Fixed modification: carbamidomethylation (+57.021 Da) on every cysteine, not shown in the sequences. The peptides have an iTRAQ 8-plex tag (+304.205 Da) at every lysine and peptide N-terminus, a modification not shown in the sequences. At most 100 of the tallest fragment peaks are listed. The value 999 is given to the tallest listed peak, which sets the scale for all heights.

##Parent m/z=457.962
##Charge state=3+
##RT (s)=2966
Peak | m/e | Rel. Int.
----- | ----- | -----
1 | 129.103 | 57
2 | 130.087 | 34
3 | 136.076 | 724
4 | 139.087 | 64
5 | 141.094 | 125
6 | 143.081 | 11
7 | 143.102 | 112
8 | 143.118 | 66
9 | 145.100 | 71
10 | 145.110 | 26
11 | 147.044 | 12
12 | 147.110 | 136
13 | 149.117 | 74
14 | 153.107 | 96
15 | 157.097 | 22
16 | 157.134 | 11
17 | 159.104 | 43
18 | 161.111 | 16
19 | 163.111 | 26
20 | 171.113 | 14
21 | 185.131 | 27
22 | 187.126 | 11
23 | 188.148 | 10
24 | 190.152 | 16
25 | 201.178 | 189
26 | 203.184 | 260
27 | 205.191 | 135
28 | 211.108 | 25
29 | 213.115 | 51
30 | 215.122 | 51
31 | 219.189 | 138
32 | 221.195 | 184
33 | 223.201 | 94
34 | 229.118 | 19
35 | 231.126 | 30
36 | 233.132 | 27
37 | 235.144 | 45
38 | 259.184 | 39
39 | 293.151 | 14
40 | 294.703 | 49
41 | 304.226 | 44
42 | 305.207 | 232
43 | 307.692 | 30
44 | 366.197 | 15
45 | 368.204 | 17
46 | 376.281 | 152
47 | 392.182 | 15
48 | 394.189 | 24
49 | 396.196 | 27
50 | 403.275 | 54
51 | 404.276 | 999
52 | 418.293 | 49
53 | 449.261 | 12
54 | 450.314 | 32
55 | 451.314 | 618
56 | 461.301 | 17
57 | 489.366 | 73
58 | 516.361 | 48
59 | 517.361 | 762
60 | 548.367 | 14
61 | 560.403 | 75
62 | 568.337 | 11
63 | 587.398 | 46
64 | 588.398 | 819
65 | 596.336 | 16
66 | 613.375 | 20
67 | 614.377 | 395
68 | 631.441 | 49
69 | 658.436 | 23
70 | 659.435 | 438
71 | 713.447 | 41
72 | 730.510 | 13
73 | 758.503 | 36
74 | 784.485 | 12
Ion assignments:
m/z 136.076: imm Y
m/z 143.081: int(AA)
m/z 143.118: int(AV-CO)
m/z 171.113: int(AV)
m/z 307.692: y2^2
m/z 376.281: a1
m/z 404.276: b1
m/z 451.314: y1
m/z 489.366: a2
m/z 517.361: b2
m/z 560.403: a3
m/z 588.398: b3
m/z 614.377: y2
m/z 631.441: a4
m/z 659.435: b4
m/z 713.447: y3
m/z 730.510: a5
m/z 758.503: b5
m/z 784.485: y4
Putative IDs:
* VLAAVYK: 0.99
PTMs: only the fixed ones | Chemical formula: C51[13C]14H110N14[15N]2O15 | Calculated mass: 1370.8747 Da | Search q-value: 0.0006 | Neutral mass: 1370.864 Da

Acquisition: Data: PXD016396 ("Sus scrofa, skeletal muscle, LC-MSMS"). The sample was taken from Sus scrofa domesticus. Sample conditions: run type: fraction series; strain: Duroc x Landrace x Large White crossbred; material: longissimus dorsi skeletal muscle; multiplexed diets: control (1.31% lysine), lysine deficiency (0.83% lysine), lysine rescue, pooled reference; fraction: 8. Peptides were generated by digestion with trypsin. Setup: Orbitrap Fusion, HCD.